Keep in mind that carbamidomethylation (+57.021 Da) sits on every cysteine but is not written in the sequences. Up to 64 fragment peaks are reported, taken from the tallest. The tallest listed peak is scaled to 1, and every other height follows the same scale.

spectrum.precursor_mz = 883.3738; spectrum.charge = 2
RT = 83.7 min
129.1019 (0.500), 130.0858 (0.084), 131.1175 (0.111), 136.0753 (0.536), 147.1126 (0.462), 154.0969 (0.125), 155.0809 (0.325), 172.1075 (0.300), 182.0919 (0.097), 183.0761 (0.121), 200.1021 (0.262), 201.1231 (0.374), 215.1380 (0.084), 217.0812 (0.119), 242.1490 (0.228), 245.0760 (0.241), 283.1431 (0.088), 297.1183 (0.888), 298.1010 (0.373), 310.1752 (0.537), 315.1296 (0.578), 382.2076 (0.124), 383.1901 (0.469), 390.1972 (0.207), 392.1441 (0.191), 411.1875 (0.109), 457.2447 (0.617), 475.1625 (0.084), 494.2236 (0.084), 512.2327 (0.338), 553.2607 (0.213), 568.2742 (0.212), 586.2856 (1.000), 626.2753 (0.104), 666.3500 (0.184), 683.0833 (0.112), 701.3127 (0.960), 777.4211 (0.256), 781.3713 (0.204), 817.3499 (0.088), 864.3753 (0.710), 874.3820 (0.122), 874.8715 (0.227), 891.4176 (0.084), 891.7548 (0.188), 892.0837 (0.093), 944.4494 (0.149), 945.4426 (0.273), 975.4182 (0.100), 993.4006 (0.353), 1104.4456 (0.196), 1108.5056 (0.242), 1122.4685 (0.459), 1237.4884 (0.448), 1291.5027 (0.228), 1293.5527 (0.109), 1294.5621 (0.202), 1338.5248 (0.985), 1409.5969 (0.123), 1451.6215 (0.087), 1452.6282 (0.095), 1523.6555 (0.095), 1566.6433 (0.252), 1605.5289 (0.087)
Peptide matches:
1) QADITDEEYN(+0.98)EFYK, probability 0.99
Theoretical neutral mass: 1764.7366 Da; Intensity explained: 68%; Bonds covered: 11 of 13; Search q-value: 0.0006; Protein: HSP90B (MEDL_30224, A0A8S3SEB5); Residues: 12-25; Protein's organism: Mytilus edulis; Precursor neutral mass: 1764.733 Da; Order taken from the database: Q1-A2
Fragment annotation:
  129.1019 y1-H2O
  130.0858 y1-NH3
  136.0753 immonium Y
  147.1126 y1
  172.1075 a2
  182.0919 b2-H2O
  183.0761 b2-NH3
  200.1021 b2
  215.1380 int IT
  217.0812 int TD
  245.0760 int DE
  297.1183 b3-H2O
  298.1010 b3-NH3
  310.1752 y2
  315.1296 b3
  392.1441 int N(+0.98)EF
  411.1875 b4-NH3
  457.2447 y3
  475.1625 int TDEE
  512.2327 b5-NH3
  568.2742 y4-H2O
  586.2856 y4
  626.2753 b6-H2O
  701.3127 y5
  864.3753 y6
  1104.4456 y8-H2O
  1122.4685 y8
  1237.4884 y9
  1291.5027 b11-H2O
  1338.5248 y10
  1451.6215 y11
  1452.6282 y11 M+1
  1566.6433 y12

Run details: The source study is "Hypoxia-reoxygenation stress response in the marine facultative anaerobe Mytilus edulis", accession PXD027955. Organism: Mytilus edulis. Sample conditions: material: digestive gland mitochondria; extract: phosphoprotein enrichment; treatment: hypoxia-reoxygenation (10 min anoxia, 15 min reoxygenation). The digestion used trypsin. The data come from Q Exactive.